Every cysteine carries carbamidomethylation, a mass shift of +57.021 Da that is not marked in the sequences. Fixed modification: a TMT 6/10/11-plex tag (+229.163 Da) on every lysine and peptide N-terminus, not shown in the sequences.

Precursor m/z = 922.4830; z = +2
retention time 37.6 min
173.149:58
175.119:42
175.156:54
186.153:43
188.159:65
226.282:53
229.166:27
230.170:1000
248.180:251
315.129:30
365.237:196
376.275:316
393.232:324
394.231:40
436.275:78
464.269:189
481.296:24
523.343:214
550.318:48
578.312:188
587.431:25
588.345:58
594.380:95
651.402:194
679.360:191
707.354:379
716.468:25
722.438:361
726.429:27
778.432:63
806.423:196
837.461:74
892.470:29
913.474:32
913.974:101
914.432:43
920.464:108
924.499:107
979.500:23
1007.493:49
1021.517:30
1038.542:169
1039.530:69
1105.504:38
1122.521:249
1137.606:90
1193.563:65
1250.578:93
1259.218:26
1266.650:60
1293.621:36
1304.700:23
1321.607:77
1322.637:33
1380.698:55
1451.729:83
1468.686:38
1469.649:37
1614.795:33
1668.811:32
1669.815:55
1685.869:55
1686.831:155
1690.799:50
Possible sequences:
1) YANEVNSDAGAFK | 0.99
Modifications: only the fixed ones
Formula: C76[13C]8H128N18[15N]2O26
Calculated mass: 1842.9518 Da
Mass error: -0.2 ppm
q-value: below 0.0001
Source protein: Signal recognition particle subunit SRP68 (SRP68, Q9UHB9)
Residues: 492-504
Organism: Homo sapiens
Neutral mass: 1842.951 Da
Identified fragments:
- intact tag, 230.170
- internal-ANE, 315.129
- a1, 365.237
- y1, 376.275
- b1, 393.232
- a2, 436.275
- b2, 464.269
- y2, 523.343
- a3, 550.318
- b3, 578.312
- y3, 594.380
- y4, 651.402
- a4, 679.360
- b4, 707.354
- y5, 722.438
- a5, 778.432
- b5, 806.423
- y6, 837.461
- a6, 892.470
- precursor-H2O(2+), 913.474
- precursor-NH3(2+), 913.974
- b6, 920.464
- y7, 924.499
- a7, 979.500
- b7, 1007.493
- y8-NH3, 1021.517
- y8, 1038.542
- b8-NH3, 1105.504
- b8, 1122.521
- y9, 1137.606
- b9, 1193.563
- b10, 1250.578
- y10, 1266.650
- a11, 1293.621
- b11, 1321.607
- y11, 1380.698
- y12, 1451.729
- b12, 1468.686

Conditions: The biological material was derived from Homo sapiens. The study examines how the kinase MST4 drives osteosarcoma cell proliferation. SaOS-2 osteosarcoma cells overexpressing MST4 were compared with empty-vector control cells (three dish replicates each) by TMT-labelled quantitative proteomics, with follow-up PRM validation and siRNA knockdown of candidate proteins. Recorded for this sample: strain: SaOS-2; material: osteosarcoma cells; tmt mix: MST4 overexpression and empty vector control, three replicates each. Proteins were cut into peptides with trypsin. MS/MS on Orbitrap Fusion, fragmentation by HCD.